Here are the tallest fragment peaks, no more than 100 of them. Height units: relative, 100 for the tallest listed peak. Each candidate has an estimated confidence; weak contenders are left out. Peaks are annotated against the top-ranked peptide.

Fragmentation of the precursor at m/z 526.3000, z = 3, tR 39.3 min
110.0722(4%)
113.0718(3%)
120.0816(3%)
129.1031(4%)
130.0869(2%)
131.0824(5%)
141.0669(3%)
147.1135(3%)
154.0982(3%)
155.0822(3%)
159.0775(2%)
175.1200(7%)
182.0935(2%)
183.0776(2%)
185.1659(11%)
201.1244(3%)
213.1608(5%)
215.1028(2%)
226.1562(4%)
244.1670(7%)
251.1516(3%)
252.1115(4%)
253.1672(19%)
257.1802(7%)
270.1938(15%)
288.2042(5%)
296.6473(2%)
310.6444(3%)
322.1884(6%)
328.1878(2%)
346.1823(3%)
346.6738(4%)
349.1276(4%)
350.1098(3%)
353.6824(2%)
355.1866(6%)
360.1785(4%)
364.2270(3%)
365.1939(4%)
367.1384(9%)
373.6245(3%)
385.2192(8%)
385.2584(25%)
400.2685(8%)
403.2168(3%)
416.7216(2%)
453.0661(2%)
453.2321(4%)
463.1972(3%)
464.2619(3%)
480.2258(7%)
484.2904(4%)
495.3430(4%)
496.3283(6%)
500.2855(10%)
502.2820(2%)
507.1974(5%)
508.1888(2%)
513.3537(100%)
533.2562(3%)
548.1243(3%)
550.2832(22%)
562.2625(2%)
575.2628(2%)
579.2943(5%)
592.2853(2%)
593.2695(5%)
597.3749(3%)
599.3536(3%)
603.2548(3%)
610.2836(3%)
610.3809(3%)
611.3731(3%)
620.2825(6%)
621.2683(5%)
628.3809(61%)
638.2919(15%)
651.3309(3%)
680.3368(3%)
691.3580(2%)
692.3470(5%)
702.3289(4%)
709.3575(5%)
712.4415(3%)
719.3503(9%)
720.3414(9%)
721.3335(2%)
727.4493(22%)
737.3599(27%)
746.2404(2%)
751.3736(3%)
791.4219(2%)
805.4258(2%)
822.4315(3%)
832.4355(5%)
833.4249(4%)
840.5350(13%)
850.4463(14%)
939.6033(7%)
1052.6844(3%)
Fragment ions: {"110.0722": "imm H", "129.1031": "y1-H2O", "130.0869": "y1-NH3", "131.0824": "a2", "141.0669": "b2-H2O", "147.1135": "y1", "159.0775": "b2", "185.1659": "int(LV-CO)", "213.1608": "int(LV)", "215.1028": "int(VD)", "226.1562": "y2-H2O", "244.1670": "y2", "251.1516": "int(HL)", "252.1115": "int(NH)", "257.1802": "y4++", "270.1938": "int(LR)", "310.6444": "b6-H2O++", "328.1878": "int(LVD)", "360.1785": "b7-H2O++", "364.2270": "y6++", "365.1939": "int(NHL)", "367.1384": "int(DNH)", "385.2192": "int(DLR)", "400.2685": "y3", "416.7216": "b8-H2O++", "464.2619": "int(NHLV)", "480.2258": "int(DNHL)", "484.2904": "int(VDLR)", "495.3430": "y4-H2O", "496.3283": "y4-NH3", "507.1974": "b5-H2O", "513.3537": "y4", "620.2825": "b6-H2O", "621.2683": "b6-NH3", "628.3809": "y5", "638.2919": "b6", "719.3503": "b7-H2O", "720.3414": "b7-NH3", "727.4493": "y6", "737.3599": "b7", "832.4355": "b8-H2O", "833.4249": "b8-NH3", "840.5350": "y7", "850.4463": "b8", "939.6033": "y8", "1052.6844": "y9"}
Proposed peptides:
  GTDNHLVLVDLRPK [very high, 99%]
Elemental formula: C69H117N21O21; Theoretical neutral mass: 1575.8733 Da; Precursor error: +3.1 ppm; Share of listed intensity explained: 66%; Order not fixed by the main ion series: G1-T2, D3-H5

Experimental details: Sampled organism(s): Homo sapiens. Spectra were acquired by HCD fragmentation.